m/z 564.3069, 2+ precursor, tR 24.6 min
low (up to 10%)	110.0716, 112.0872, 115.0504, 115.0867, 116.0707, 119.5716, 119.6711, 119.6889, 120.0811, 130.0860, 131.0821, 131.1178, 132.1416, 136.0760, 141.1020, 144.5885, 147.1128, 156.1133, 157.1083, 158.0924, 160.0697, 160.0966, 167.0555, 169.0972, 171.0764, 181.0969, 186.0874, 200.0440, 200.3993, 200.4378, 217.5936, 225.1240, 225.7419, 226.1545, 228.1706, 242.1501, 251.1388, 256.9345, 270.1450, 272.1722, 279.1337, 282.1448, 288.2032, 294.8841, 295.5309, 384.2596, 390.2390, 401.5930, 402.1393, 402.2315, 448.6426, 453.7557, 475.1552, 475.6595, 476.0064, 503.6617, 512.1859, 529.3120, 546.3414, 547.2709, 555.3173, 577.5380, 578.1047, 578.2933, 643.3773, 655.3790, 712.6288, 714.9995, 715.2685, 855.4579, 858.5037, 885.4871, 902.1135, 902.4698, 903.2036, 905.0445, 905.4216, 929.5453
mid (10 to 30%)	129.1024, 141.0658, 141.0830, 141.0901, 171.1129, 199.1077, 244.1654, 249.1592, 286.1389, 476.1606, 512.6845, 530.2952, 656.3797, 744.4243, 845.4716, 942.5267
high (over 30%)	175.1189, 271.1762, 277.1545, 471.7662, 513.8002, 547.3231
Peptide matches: {"GGAPTTIQSAPK": 0.99}
Modifications: none | Chemical formula: C48H82N14O17 | Matched intensity: 20% | Backbone bonds with an ion: 9 of 11 | Protein match: Calnexin (A0A0F7SL61) | Location: 513-524 | Taxon: Phaffia rhodozyma | Neutral mass: 1126.599 Da | Order not fixed by the main ion series: S9-A10
Labelled peaks:
- 115.0504: b2
- 129.1024: y1-H2O
- 130.0860: y1-NH3
- 147.1128: y1
- 158.0924: a3
- 186.0874: b3
- 226.1545: y2-H2O
- 244.1654: y2
- 402.2315: y4
- 471.7662: y9(2+)
- 530.2952: y5
- 643.3773: y6
- 744.4243: y7
- 845.4716: y8
- 942.5267: y9

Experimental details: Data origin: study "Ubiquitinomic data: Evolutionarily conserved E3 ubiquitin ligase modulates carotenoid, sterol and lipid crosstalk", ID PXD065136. Sample organism: Phaffia rhodozyma. The study asks how the E3 ubiquitin ligase PTR1 regulates carotenoid, sterol and lipid metabolism in the astaxanthin-producing yeast Xanthophyllomyces dendrorhous. Ubiquitinated peptides from wild-type strain CBS 6938 cells were compared with those from a PTR1-disrupted mutant. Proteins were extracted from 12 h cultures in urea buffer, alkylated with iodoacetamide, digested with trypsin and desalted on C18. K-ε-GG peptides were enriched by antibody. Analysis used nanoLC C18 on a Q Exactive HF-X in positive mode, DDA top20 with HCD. Sample details: strain: CBS 6938; genotype: wild type; material: cells; time: 12 h culture; extract: K-ε-GG ubiquitin remnant peptide enrichment. enzyme=trypsin. The instrument in this experiment was Q Exactive HF-X; ions were fragmented by HCD.